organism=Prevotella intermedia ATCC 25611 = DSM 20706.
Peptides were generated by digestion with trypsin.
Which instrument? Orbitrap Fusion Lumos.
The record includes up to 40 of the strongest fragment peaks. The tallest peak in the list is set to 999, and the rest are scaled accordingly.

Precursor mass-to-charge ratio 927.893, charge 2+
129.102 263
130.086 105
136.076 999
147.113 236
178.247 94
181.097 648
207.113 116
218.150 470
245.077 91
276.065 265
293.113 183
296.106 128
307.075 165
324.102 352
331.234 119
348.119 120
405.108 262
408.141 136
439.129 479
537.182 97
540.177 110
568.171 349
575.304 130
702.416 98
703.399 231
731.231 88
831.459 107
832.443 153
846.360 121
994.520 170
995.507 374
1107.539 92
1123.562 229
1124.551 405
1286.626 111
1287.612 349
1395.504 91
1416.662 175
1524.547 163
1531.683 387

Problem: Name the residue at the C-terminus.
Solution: K, that is, lysine.

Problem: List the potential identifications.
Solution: YC[+57.0215]DEYEYEKN[+0.9840]EIAK (98%)

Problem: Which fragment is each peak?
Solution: 129.102: y(1)-H2O | 130.086: y(1)-NH3 | 136.076: immonium Y | 147.113: y(1) | 218.150: y(2) | 245.077: int. DE | 276.065: int. C[+57.0215]D | 293.113: int. EY | 296.106: a(2) | 324.102: b(2) | 331.234: y(3) | 405.108: int. C[+57.0215]DE | 408.141: int. DEY | 439.129: b(3) | 537.182: int. DEYE | 540.177: a(4) | 568.171: b(4) | 575.304: y(5) | 703.399: y(6) | 731.231: b(5) | 832.443: y(7) | 846.360: y(13) 2+ | 995.507: y(8) | 1124.551: y(9) | 1287.612: y(10) | 1395.504: b(10) | 1416.662: y(11) | 1524.547: b(11) | 1531.683: y(12)